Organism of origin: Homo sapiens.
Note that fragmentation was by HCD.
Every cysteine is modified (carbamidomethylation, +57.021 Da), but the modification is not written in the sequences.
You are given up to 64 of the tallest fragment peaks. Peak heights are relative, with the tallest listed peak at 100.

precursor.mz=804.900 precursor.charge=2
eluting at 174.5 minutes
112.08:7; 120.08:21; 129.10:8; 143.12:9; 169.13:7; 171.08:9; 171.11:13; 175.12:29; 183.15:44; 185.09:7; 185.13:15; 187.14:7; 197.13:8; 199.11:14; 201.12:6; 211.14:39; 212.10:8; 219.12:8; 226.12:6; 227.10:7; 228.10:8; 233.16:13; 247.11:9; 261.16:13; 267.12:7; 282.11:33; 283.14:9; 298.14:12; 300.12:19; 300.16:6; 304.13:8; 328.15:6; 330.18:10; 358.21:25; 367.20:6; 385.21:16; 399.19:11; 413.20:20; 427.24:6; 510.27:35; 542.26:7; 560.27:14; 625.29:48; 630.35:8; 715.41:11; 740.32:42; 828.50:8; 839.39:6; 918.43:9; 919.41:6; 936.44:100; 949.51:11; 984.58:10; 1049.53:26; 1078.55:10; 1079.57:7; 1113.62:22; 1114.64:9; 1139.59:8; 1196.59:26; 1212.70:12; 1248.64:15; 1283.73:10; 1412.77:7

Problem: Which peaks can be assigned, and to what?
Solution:
y1 175.12
y4 510.27
y5 625.29
y6 740.32
y7 839.39
y8 936.44
y9 1049.53
y10 1196.59
b3 300.12
b4 413.20
b5 560.27
y8-H2O 918.43
y8-NH3 919.41
b3-H2O 282.11
b5-H2O 542.26
a4 385.21
internal PV-CO 169.13
internal PI-CO 183.15
internal SP 185.09
internal PV 197.13
internal PI 211.14
internal IF-CO 233.16
internal IF 261.16
internal PIF 358.21
Imm-F 120.08

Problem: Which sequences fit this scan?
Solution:
#1 DSPIFLPVDDTSFR, near certain, 99%